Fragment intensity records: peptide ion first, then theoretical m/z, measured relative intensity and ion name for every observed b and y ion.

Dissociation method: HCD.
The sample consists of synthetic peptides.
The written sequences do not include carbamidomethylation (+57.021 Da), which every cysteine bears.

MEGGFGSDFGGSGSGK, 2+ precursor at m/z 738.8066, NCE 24
147.113 2 y1+
204.134 7 y2+
261.090 56 b2+
291.166 5 y3+
318.112 15 b3+
348.188 8 y4+
375.133 15 b4+
435.220 6 y5+
478.209 2 y11++
492.241 8 y6+
522.202 14 b5+
549.263 27 y7+
551.744 8 y12++
579.223 3 b6+
580.254 4 y13++
608.765 27 y14++
666.255 2 b7+
673.286 16 y15++
696.331 27 y8+
781.282 6 b8+
811.358 23 y9+
898.390 29 y10+
928.351 3 b9+
955.412 100 y11+
1042.393 1 b11+
1102.480 27 y12+
1129.426 1 b12+
1159.501 15 y13+
1216.523 86 y14+
1273.479 2 b14+
1330.500 1 b15+
1345.566 10 y15+

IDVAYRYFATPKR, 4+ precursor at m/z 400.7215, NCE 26
175.119 7 y1+
200.637 8 y3++
229.118 10 b2+
251.161 3 y4++
303.214 1 y2+
400.267 25 y3+
401.221 2 y9+++
424.900 11 y10+++
457.923 30 y11+++
496.265 42 y12+++
501.314 7 y4+
519.796 3 y8++
572.352 6 y5+
601.327 22 y9++
636.846 100 y10++

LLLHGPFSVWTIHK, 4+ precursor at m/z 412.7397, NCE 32
147.113 13 y1+
227.175 14 b2+
239.163 2 b4++
249.655 5 y4++
284.172 100 y2+
342.695 13 y5++
392.229 5 y6++
397.256 30 y3+
436.900 5 y11+++
477.318 8 b4+
498.303 75 y4+
534.340 9 b5+
654.846 5 y11++
684.383 93 y5+
778.461 7 b7+
783.451 11 y6+
865.493 10 b8+
870.483 12 y7+
964.561 2 b9+
1017.552 4 y8+

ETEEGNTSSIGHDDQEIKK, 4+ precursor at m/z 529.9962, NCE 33
147.113 31 y1+
231.098 21 b2+
275.208 24 y2+
357.181 3 y9+++
360.140 4 b3+
380.714 2 y6++
388.292 15 y3+
394.875 2 y10+++
423.886 3 y11+++
438.227 3 y7++
452.897 3 y12+++
486.579 2 y13+++
506.757 30 y8++
517.334 5 y4+
535.267 81 y9++
546.204 3 b5+
591.809 38 y10++
635.325 100 y11++
645.393 11 y5+
660.247 4 b6+
678.841 76 y12++
729.365 34 y13++
760.420 10 y6+
761.295 2 b7+
786.387 2 y14++
814.897 9 y15++
875.447 24 y7+
1012.506 4 y8+
1069.527 21 y9+

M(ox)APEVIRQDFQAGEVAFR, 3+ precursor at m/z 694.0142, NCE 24
219.080 22 b2+
393.224 2 y3+
439.230 1 y8++
492.293 3 y4+
528.761 2 b9++
544.244 1 b5+
602.295 2 b10++
621.336 53 y5+
657.328 2 b6+
666.324 7 b11++
678.357 11 y6+
701.843 5 b12++
712.357 5 y12++
749.394 10 y7+
768.900 7 y13++
794.875 1 b14++
818.434 6 y14++
877.453 3 y8+
882.955 4 y15++
931.481 100 y16++
967.000 4 y17++
1024.521 2 y9+
1203.583 1 b10+

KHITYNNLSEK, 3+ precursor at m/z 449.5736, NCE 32
147.113 64 y1+
238.639 4 y4++
240.650 3 b4++
266.161 21 b2+
276.155 19 y2+
322.182 4 b5++
363.187 100 y3+
379.203 5 b6++
379.245 22 b3+
436.225 6 b7++
476.271 44 y4+
480.293 18 b4+
536.283 2 b9++
590.314 36 y5+
609.809 3 y10++
643.356 16 b5+
704.357 25 y6+
757.399 12 b6+
867.421 7 y7+
871.442 15 b7+
968.468 3 y8+

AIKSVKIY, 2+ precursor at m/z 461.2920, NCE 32
182.081 88 y1+
185.128 29 b2+
295.165 28 y2+
313.223 8 b3+
314.213 2 b6++
369.231 63 y6++
370.755 23 b7++
400.255 20 b4+
423.260 48 y3+
425.773 15 y7++
499.324 29 b5+
522.329 14 y4+
609.361 52 y5+
627.419 27 b6+
737.456 100 y6+
740.503 14 b7+
850.540 3 y7+

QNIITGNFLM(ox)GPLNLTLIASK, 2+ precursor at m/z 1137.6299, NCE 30
147.113 18 y1+
234.145 29 y2+
243.109 78 b2+
305.182 72 y3+
356.193 100 b3+
418.266 42 y4+
469.277 18 b4+
531.350 23 y5+
632.398 27 y6+
745.482 11 y7+
859.525 10 y8+
888.457 6 b8+
1069.662 24 y10+
1126.683 66 y11+
1273.718 29 y12+
1386.802 21 y13+
1533.871 7 y14+

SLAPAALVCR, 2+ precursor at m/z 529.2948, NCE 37
175.119 10 y1+
201.123 71 b2+
272.160 7 b3+
335.150 7 y2+
393.718 38 y7++
434.218 20 y3+
547.302 26 y4+
618.339 71 y5+
689.376 74 y6+
786.429 100 y7+
857.466 28 y8+

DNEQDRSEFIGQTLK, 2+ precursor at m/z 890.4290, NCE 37
147.113 70 y1+
230.077 18 b2+
260.197 39 y2+
359.120 6 b3+
361.245 24 y3+
487.694 5 b8++
546.325 24 y5+
561.228 5 b9++
617.770 5 b10++
758.306 13 b6+
806.477 5 y7+
974.381 66 b8+
1121.449 100 b9+
1234.533 37 b10+
1291.555 47 b11+
1419.614 17 b12+
1520.661 6 b13+

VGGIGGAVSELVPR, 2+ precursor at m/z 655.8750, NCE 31
157.097 4 b2+
175.119 2 y1+
214.119 20 b3+
272.172 22 y2+
327.203 5 b4+
371.240 5 y3+
384.224 2 b5+
484.324 5 y4+
512.283 5 b7+
611.351 2 b8+
613.367 6 y5+
700.399 34 y6+
799.467 26 y7+
870.504 12 y8+
927.526 28 y9+
940.510 2 b11+
984.547 100 y10+
1097.631 2 y11+
1154.653 3 y12+
1211.674 5 y13+